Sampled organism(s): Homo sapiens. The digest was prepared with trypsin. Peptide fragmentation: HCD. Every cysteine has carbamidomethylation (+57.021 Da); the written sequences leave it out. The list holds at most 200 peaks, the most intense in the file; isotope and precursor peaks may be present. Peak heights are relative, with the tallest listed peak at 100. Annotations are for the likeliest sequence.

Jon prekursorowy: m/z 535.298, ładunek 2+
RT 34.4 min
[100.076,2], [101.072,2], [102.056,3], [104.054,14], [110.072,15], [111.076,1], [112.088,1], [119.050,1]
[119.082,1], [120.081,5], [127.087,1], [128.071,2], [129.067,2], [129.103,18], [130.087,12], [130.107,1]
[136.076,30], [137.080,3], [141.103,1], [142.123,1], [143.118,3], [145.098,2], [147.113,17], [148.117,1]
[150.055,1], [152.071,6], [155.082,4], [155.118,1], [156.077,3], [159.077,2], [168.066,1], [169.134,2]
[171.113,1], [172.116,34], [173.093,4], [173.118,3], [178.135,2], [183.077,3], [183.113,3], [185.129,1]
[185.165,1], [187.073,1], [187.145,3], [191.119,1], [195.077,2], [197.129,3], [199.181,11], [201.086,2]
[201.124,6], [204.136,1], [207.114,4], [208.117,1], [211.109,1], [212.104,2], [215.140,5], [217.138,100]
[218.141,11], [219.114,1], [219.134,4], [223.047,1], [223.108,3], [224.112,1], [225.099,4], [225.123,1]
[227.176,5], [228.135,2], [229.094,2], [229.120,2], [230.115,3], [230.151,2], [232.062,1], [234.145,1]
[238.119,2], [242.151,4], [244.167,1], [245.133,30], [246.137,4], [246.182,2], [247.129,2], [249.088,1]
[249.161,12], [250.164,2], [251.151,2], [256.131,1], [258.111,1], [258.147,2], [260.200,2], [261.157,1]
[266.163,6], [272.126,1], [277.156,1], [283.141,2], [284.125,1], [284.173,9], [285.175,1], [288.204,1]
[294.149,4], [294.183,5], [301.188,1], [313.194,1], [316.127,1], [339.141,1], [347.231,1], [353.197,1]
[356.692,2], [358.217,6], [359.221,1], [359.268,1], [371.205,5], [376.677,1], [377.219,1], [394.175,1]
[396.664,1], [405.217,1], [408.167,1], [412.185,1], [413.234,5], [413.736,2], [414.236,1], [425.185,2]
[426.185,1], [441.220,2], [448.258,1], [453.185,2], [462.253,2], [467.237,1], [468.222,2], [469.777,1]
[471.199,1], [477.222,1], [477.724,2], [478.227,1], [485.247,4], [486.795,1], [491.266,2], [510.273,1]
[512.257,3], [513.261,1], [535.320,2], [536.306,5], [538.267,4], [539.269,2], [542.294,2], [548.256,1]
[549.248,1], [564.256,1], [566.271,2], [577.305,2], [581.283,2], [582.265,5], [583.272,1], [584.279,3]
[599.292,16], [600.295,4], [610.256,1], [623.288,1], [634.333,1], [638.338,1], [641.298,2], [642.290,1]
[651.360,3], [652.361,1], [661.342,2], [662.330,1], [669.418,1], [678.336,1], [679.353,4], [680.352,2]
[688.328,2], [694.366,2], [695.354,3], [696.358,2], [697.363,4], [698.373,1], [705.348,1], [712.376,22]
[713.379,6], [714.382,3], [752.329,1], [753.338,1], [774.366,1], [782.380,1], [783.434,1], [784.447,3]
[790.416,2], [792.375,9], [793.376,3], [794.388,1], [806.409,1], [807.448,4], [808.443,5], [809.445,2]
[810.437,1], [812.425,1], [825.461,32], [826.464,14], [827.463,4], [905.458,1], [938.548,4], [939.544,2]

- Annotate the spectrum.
  104.054  immonium M
110.072  immonium H
111.076  immonium H isotope
129.103  y_1-H2O
130.087  y_1-NH3
130.107  y_1-H2O isotope
147.113  y_1
148.117  y_1 isotope
199.181  IL-CO internal
217.138  a_2
218.141  a_2 isotope
225.099  SH internal
227.176  IL internal
228.135  LN internal
229.094  NN internal
245.133  b_2
246.137  b_2 isotope
266.163  y_2-H2O
284.173  y_2
285.175  y_2 isotope
316.127  NNS internal
339.141  NSH internal
353.197  y_3-H2O
356.692  y_6++
358.217  b_3
359.221  b_3 isotope
371.205  y_3
413.234  y_7++
413.736  y_7++ isotope
414.236  y_7++ 2nd isotope
453.185  NNSH internal
467.237  y_4-H2O
468.222  y_4-NH3
469.777  y_8++
485.247  y_4
581.283  y_5-H2O
582.265  y_5-NH3
583.272  y_5-NH3 isotope
599.292  y_5
600.295  y_5 isotope
694.366  y_6-H2O
695.354  y_6-NH3
696.358  y_6-NH3 isotope
712.376  y_6
713.379  y_6 isotope
714.382  y_6 2nd isotope
807.448  y_7-H2O
825.461  y_7
826.464  y_7 isotope
827.463  y_7 2nd isotope
938.548  y_8
939.544  y_8 isotope

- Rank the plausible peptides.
    MILLNNSHK (prob. 0.99)

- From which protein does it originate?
  Glycine N-acyltransferase-like protein 1 (GLYATL1, Q969I3), residues 1 to 9.